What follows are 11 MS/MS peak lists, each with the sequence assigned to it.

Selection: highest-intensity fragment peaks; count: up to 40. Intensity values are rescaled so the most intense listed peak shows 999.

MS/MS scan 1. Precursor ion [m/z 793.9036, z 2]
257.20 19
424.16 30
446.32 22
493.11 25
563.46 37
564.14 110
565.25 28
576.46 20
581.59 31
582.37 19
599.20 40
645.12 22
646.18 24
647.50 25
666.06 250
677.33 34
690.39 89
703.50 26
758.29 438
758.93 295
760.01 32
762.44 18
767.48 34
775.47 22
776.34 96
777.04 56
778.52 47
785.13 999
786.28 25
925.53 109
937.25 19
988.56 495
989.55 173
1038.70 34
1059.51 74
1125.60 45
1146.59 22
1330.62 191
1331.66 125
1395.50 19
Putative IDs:
1. QQPSSAPSNPFSAIR (prob. 90%)
PTMs: none
Matched intensity: 59%
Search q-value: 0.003
Protein's organism: Oryza sativa
Order taken from the database: P3-S4, P7-N9, P10-R15
Ion assignments:
y6	690.39
y9 +PSN	988.56
y10 +A	1059.51
y11 +S	1146.59
y13 +PS	1330.62
y13++	666.06
b2 +QQ	257.20
b6	599.20
b4-NH3	424.16
p-H2O++	785.13
y9 iso1	989.55
y13 iso1	1331.66

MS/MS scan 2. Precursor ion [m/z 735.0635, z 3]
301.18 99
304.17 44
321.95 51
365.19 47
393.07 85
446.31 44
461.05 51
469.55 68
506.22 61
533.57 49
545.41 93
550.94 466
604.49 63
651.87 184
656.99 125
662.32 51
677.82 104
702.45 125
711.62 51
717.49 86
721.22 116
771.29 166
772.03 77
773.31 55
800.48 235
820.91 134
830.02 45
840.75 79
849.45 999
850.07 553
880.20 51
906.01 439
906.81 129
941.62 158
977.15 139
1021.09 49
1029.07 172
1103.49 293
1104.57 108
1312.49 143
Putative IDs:
1. YSAAIGVTKPDYHAAIVLADK (prob. 99%)
PTMs: none
Matched intensity: 76%
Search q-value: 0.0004
Protein's organism: Oryza sativa
Order taken from the database: Y1-S2, G6-V7, P10-D11, V17-D20
Ion assignments:
y5	545.41
y8 +AAI	800.48
y9++ +H	469.55
y10++ +Y	550.94
y12 +PD	1312.49
y12++	656.99
y13++ +K	721.22
y14++ +T	771.29
y16++ +GV	849.45
y17++ +I	906.01
y17+++	604.49
y18++ +A	941.62
y19++ +A	977.15
y19+++	651.87
b3 +YSA	321.95
b4 +A	393.07
b5 +I	506.22
b7 +GV	662.32
b11	1103.49
b13++ +YH	702.45
b15++ +AA	773.31
b16++ +I	830.02
b20++	1029.07
b3-H2O	304.17
y15++ or b16-H2O++	820.91
b11 iso1	1104.57

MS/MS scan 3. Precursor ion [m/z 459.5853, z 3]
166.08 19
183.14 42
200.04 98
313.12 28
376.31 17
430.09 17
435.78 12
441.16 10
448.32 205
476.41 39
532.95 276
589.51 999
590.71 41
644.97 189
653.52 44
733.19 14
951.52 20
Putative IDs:
1. AQILAEAEEFKK (prob. 99%)
PTMs: none
Matched intensity: 75%
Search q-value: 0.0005
Protein's organism: Oryza sativa
Order taken from the database: A5-K12
Ion assignments:
y8	951.52
y8++	476.41
y9++ +L	532.95
y10++ +I	589.51
y11++ +Q	653.52
b2 +AQ	200.04
b3 +I	313.12
b2-NH3	183.14

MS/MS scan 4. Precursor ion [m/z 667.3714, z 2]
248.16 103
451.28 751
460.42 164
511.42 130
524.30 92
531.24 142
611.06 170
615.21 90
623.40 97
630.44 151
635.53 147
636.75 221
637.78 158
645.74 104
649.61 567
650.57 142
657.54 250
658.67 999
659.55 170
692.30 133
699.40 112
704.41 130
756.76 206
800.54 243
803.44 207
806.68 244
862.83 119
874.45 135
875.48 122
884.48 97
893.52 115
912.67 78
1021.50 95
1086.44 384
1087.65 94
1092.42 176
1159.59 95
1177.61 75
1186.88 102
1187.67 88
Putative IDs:
1. IKEYGIVAPDTK (prob. 99%)
PTMs: none
Matched intensity: 39%
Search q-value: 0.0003
Order taken from the database: E3-Y4, G5-I6, P9-D10, T11-K12
Ion assignments:
y2 +TK	248.16
y4 +PD	460.42
y5 +A	531.24
y6 +V	630.44
y8 +GI	800.54
y10 +EY	1092.42
y11++ +K	611.06
b6	704.41
b7 +V	803.44
b8 +A	874.45
b10 +PD	1086.44
p-H2O++	658.67

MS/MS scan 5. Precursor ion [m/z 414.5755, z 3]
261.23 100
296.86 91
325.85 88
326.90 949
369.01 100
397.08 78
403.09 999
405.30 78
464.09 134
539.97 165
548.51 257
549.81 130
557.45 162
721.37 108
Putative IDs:
1. KGVHVATPHPAK (prob. 99%)
PTMs: none
Matched intensity: 30%
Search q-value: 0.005
Order taken from the database: G2-V5, T7-H9, P10-K12
Ion assignments:
y6++	325.85
y7 +A	721.37
y11++	557.45
b5++	261.23
b6++ +A	296.86
b9++ +TPH	464.09
b4-NH3	405.30
b11++ or y11-H2O++	548.51

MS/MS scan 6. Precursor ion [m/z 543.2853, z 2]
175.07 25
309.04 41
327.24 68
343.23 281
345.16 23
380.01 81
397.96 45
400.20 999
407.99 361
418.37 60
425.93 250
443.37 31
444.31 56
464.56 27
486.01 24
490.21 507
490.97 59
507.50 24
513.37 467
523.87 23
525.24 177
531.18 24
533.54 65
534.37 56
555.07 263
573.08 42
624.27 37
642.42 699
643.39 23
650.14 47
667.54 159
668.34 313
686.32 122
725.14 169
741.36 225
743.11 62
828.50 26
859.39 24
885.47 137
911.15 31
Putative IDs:
1. EAGSVELGPAR (prob. 99%)
PTMs: none
Matched intensity: 65%
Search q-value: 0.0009
Order taken from the database: E1-A2, P9-A10
Ion assignments:
y1 +R	175.07
y3 +PA	343.23
y4 +G	400.20
y5 +L	513.37
y6 +E	642.42
y7 +V	741.36
y8 +S	828.50
y9 +G	885.47
y9++	443.37
b4	345.16
b5 +V	444.31
b6 +E	573.08
b7 +L	686.32
y6-H2O	624.27
b4-H2O	327.24
b6-H2O	555.07
b7-H2O	668.34
b8-H2O	725.14
y6 iso1	643.39

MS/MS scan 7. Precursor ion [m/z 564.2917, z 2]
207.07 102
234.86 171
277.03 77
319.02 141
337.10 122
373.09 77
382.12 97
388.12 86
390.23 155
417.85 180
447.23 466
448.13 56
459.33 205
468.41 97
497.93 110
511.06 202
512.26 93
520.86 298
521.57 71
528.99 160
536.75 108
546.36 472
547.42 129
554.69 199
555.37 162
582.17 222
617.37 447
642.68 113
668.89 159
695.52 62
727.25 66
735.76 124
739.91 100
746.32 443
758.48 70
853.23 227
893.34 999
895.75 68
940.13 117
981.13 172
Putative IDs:
1. AYFEASALQK (prob. 99%)
PTMs: none
Matched intensity: 62%
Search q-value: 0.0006
Order taken from the database: A1-Y2, Q9-K10
Ion assignments:
y3 +LQK	388.12
y4 +A	459.33
y5 +S	546.36
y6 +A	617.37
y7 +E	746.32
y8 +F	893.34
y8++	447.23
b2 +AY	234.86
b3 +F	382.12
b4 +E	511.06
b5 +A	582.17
b8 +SAL	853.23
a2	207.07
y9++ or y5-NH3	528.99
p-H2O++	555.37
y5 iso1	547.42

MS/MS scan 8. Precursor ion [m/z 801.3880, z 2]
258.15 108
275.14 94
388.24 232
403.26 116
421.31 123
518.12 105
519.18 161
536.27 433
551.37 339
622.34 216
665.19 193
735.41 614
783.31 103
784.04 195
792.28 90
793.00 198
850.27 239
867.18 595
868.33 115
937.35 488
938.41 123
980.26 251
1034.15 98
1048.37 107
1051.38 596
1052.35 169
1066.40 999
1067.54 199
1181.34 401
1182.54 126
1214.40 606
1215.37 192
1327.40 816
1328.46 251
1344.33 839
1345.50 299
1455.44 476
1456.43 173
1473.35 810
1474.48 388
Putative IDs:
1. KEYDESDLAYLQK (prob. 99%)
PTMs: none
Matched intensity: 96%
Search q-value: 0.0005
Protein's organism: Oryza sativa
Order taken from the database: none
Ion assignments:
y2 +QK	275.14
y3 +L	388.24
y4 +Y	551.37
y5 +A	622.34
y6 +L	735.41
y7 +D	850.27
y8 +S	937.35
y9 +E	1066.40
y10 +D	1181.34
y11 +Y	1344.33
y12 +E	1473.35
b2 +KE	258.15
b3 +Y	421.31
b4 +D	536.27
b5 +E	665.19
b7 +SD	867.18
b8 +L	980.26
b9 +A	1051.38
b10 +Y	1214.40
b11 +L	1327.40
b12 +Q	1455.44
y9-H2O	1048.37
b3-H2O	403.26
b4-H2O	518.12
b4-NH3	519.18
b9-NH3	1034.15
p-H2O++	792.28
b7 iso1	868.33
y8 iso1	938.41
b9 iso1	1052.35
y9 iso1	1067.54
y10 iso1	1182.54
b10 iso1	1215.37
b11 iso1	1328.46
y11 iso1	1345.50
b12 iso1	1456.43
y12 iso1	1474.48

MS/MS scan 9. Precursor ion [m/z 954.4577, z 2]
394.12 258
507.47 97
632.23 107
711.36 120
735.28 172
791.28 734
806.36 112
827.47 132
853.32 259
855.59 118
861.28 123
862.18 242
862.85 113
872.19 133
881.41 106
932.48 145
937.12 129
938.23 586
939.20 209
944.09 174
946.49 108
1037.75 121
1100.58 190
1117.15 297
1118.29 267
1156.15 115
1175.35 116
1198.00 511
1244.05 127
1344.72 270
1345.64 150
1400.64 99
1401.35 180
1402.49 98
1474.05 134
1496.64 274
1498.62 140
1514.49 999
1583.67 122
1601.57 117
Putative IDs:
1. ALYDTFC[Carbamidomethyl]VFGNILSC[Carbamidomethyl]K (prob. 99%)
PTMs: carbamidomethylation on C7 and carbamidomethylation on C15
Matched intensity: 61%
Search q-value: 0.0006
Protein's organism: Oryza sativa
Order taken from the database: A1-L2, Y3-T5, C7-V8, G10-I12, C15-K16
Ion assignments:
y3 +SC[Carbamidomethyl]K	394.12
y7	791.28
y8 +F	938.23
y11 +FC[Carbamidomethyl]V	1344.72
y14++ +YDT	862.18
b6	711.36
b9 +C[Carbamidomethyl]VF	1117.15
b12 +GNI	1401.35
b13 +L	1514.49
b14 +S	1601.57
b13-H2O	1496.64
b14-H2O	1583.67
b7-H2O or y14-H2O++	853.32
y8 iso1	939.20
b9 iso1	1118.29
y11 iso1	1345.64
b12 iso1	1402.49

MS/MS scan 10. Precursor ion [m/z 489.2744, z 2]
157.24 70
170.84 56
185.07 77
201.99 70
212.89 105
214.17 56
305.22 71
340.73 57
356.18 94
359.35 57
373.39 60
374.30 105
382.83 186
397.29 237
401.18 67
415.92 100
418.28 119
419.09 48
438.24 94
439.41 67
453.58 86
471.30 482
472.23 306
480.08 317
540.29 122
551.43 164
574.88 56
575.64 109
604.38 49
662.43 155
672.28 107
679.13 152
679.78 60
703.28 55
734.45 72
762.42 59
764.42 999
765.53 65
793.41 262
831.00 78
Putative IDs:
1. LANQLYQK (prob. 99%)
PTMs: none
Matched intensity: 25%
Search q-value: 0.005
Order taken from the database: L1-A2, N3-Q4, Q7-K8
Ion assignments:
y3 +YQK	438.24
y4 +L	551.43
y6 +NQ	793.41
y6++	397.29
b2 +LA	185.07
b5 +NQL	540.29
b6 +Y	703.28
a2	157.24
p-H2O++	480.08

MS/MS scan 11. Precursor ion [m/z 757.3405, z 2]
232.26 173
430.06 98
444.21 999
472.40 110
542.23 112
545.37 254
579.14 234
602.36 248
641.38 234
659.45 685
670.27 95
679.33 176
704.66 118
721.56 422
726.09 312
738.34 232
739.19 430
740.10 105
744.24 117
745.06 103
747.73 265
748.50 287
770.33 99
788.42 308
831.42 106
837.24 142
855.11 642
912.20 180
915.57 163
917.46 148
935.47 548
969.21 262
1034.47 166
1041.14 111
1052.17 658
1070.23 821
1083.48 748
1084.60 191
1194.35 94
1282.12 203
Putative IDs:
1. GVYC[Carbamidomethyl]VFEGGTPDGR (prob. 99%)
PTMs: carbamidomethylation on C4
Matched intensity: 62%
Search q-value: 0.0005
Protein's organism: Oryza sativa
Order taken from the database: G1-V2, P11-D12, G13-R14
Ion assignments:
y2 +GR	232.26
y4 +PD	444.21
y5 +T	545.37
y6 +G	602.36
y7 +G	659.45
y8 +E	788.42
y9 +F	935.47
y10 +V	1034.47
y11 +C[Carbamidomethyl]	1194.35
y12++ +Y	679.33
b5	579.14
b6 +F	726.09
b7 +E	855.11
b8 +G	912.20
b9 +G	969.21
b10 +T	1070.23
y7-H2O	641.38
y8-H2O	770.33
y9-H2O	917.46
b7-H2O	837.24
p-H2O++	748.50

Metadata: Organism of origin: Oryza sativa. Digestion protease: trypsin. Acquired on LTQ Orbitrap. Low-resolution MS/MS; allow 0.5 m/z on fragment masses.